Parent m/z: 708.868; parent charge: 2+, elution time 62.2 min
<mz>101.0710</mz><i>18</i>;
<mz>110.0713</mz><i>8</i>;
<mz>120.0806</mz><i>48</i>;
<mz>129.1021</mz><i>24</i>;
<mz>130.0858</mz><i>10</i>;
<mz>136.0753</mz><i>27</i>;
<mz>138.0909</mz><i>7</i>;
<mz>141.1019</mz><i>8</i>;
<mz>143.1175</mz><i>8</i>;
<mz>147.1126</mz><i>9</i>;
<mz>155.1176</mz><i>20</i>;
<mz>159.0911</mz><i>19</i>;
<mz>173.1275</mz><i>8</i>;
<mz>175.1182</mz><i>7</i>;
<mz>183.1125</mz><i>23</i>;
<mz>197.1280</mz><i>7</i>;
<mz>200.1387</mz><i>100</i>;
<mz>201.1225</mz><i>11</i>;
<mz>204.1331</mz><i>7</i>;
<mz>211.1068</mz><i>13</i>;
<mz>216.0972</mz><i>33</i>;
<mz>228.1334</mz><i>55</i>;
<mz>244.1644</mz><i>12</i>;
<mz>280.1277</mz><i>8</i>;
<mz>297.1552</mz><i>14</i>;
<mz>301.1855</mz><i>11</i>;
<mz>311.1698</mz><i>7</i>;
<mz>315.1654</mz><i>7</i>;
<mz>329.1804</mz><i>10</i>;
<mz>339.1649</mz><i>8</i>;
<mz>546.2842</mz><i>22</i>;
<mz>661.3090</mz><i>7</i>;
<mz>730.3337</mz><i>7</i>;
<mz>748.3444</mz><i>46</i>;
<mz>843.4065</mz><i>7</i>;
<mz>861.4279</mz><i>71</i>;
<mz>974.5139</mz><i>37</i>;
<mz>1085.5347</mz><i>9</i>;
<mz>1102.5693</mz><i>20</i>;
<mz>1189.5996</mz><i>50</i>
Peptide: NLSQILSDREEI 99%
PTMs: none
Explained intensity: 69%
Protein's organism: Homo sapiens
Observed mass: 1415.721 Da
Specificity: one end was not made by the enzyme
Order not fixed by the main ion series: N1-L2, R9-I12
Peak labels:
546.28 y4
661.31 y5
748.34 y6
861.43 y7
974.51 y8
1102.57 y9
1189.60 y10
228.13 b2
315.17 b3
730.33 y6-H2O
1085.53 y9-NH3
211.11 b2-NH3
297.16 b3-H2O
200.14 a2
173.13 internal-LS-CO
183.11 internal-LS-H2O
201.12 internal-LS
216.10 internal-SQ
311.17 internal-LSQ-H2O
329.18 internal-LSQ
101.07 Q immonium

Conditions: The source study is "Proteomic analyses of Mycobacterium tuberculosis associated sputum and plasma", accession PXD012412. Species in the dataset: Mycobacterium tuberculosis and Homo sapiens. Sample conditions: extract: FASP tryptic digest. The peptides come from proteins digested with trypsin. Setup: Q Exactive, HCD.